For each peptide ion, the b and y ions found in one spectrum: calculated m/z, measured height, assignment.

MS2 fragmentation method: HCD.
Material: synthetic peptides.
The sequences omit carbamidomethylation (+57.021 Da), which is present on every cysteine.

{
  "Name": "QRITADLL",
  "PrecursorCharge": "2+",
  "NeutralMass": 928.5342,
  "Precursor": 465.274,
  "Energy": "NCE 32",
  "msms": [[132.102,186,"y1"],[245.186,44,"y2"],[250.153,5,"b4++"],[285.167,26,"b2"],[285.672,3,"b5++"],[343.185,23,"b6++"],[398.251,13,"b3"],[399.727,1,"b7++"],[499.299,27,"b4"],[570.336,36,"b5"],[685.363,1000,"b6"],[798.447,120,"b7"]]
}

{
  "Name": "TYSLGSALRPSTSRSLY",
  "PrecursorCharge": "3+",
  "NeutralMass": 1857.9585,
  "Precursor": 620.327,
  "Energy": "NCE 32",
  "msms": [[182.081,66,"y1"],[265.118,151,"b2"],[295.165,11,"y2"],[352.150,59,"b3"],[533.786,17,"y9++"],[567.301,13,"b11++"],[590.328,32,"y10++"],[625.330,7,"y5"],[625.846,35,"y11++"],[669.362,79,"y12++"],[697.873,459,"y13++"],[726.378,12,"y6"],[754.415,192,"y14++"],[782.908,14,"b15++"],[797.931,1000,"y15++"],[879.463,42,"y16++"],[910.463,52,"y8"]]
}

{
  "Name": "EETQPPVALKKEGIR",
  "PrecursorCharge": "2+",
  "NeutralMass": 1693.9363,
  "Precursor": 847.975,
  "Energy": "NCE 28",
  "msms": [[175.119,61,"y1"],[259.092,94,"b2"],[345.224,50,"y3"],[360.140,46,"b3"],[474.267,21,"y4"],[488.199,45,"b4"],[555.853,70,"y10++"],[585.251,14,"b5"],[602.362,37,"y5"],[604.380,1000,"y11++"],[668.409,23,"y12++"],[718.933,102,"y13++"],[730.457,40,"y6"],[781.373,9,"b7"],[783.454,26,"y14++"],[843.541,52,"y7"],[852.410,11,"b8"],[914.578,75,"y8"],[965.494,8,"b9"],[1013.647,13,"y9"],[1110.699,148,"y10"],[1207.752,501,"y11"],[1221.684,6,"b11"],[1335.811,12,"y12"],[1350.726,9,"b12"],[1436.858,6,"y13"],[1520.832,9,"b14"]]
}

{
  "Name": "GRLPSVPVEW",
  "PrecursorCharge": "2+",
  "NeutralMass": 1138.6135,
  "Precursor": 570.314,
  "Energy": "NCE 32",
  "msms": [[205.097,524,"y1"],[214.130,21,"b2"],[305.687,16,"b6++"],[327.214,35,"b3"],[334.140,119,"y2"],[354.214,217,"b7++"],[403.748,32,"b8++"],[424.267,12,"b4"],[468.269,24,"b9++"],[511.299,73,"b5"],[530.261,267,"y4"],[610.367,939,"b6"],[707.420,32,"b7"],[806.488,651,"b8"],[935.531,1000,"b9"]]
}

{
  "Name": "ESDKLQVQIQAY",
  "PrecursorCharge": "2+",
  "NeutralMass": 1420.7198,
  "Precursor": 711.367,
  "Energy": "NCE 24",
  "msms": [[182.081,297,"y1"],[217.082,23,"b2"],[253.118,579,"y2"],[332.109,14,"b3"],[381.177,518,"y3"],[400.711,10,"b7++"],[460.204,73,"b4"],[464.740,241,"b8++"],[494.261,224,"y4"],[521.282,268,"b9++"],[573.288,136,"b5"],[585.312,587,"b10++"],[620.830,1000,"b11++"],[622.320,341,"y5"],[701.346,349,"b6"],[721.388,139,"y6"],[800.415,488,"b7"],[849.446,47,"y7"],[928.473,454,"b8"],[962.531,23,"y8"],[1041.557,512,"b9"],[1090.625,12,"y9"],[1169.616,310,"b10"],[1205.652,26,"y10"],[1240.653,59,"b11"]]
}